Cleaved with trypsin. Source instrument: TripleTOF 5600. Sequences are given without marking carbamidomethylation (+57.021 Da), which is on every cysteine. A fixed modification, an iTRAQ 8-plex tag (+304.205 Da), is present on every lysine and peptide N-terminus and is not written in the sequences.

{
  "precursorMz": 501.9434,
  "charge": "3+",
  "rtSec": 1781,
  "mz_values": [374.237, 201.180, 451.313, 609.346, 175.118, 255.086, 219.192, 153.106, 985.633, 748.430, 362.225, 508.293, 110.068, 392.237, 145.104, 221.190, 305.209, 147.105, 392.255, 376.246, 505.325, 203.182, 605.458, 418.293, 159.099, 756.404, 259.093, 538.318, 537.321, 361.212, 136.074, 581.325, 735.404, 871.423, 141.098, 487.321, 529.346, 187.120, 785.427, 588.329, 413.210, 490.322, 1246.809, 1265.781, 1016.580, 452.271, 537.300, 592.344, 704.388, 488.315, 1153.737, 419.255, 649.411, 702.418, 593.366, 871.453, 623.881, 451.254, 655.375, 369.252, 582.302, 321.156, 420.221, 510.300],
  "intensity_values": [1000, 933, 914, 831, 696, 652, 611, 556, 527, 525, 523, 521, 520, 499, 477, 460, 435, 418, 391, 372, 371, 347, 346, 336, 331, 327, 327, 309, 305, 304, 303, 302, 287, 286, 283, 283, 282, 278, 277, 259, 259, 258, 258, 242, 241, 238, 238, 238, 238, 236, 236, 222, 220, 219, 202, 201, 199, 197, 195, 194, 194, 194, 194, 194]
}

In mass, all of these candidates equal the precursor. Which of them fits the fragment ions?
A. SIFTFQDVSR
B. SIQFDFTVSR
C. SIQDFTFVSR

Chosen: C (SIQDFTFVSR). Matches (b and y ions) = 4 for A, 6 for B and 8 for C.

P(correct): 0.99
Labelled peaks:
m/z 175.118: y1
m/z 305.209: tag ion
m/z 361.212: y3
m/z 392.237: b1
m/z 487.321: b2-H2O
m/z 505.325: b2
m/z 508.293: y4
m/z 609.346: y5
m/z 756.404: y6
m/z 871.423: y7